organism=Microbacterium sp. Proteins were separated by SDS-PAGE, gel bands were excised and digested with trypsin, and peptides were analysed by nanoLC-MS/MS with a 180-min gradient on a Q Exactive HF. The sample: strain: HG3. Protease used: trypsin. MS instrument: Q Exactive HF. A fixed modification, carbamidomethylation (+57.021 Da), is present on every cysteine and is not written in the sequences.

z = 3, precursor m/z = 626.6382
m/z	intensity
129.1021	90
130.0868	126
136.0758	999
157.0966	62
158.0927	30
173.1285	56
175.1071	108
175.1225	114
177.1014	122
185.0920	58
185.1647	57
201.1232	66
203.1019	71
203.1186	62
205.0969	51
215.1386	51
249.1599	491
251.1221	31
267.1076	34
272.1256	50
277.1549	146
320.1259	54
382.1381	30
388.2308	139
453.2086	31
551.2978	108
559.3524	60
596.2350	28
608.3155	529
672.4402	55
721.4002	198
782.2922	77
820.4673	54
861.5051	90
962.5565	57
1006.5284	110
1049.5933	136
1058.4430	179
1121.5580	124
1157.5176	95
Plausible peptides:
1. YLVDEHDGEVIGYGGVR [confident]
Modified residues: none | Calculated mass: 1876.8955 Da | Bonds covered: 8 of 16 | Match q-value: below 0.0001 | Measured neutral mass: 1876.893 Da | Residues whose order the peaks leave open: Y1-L2, V3-H6, G8-E9, G14-R17
Explained peaks:
m/z 129.1021: internal GV-CO
m/z 136.0758: immonium Y
m/z 157.0966: internal GV
m/z 158.0927: y1-NH3+
m/z 249.1599: a2+
m/z 267.1076: internal EH
m/z 277.1549: b2+
m/z 382.1381: internal DEH
m/z 388.2308: y4+
m/z 551.2978: y5+
m/z 608.3155: y6+
m/z 721.4002: y7+
m/z 820.4673: y8+
m/z 1006.5284: y10+
m/z 1058.4430: b9+
m/z 1121.5580: y11+
m/z 1157.5176: b10+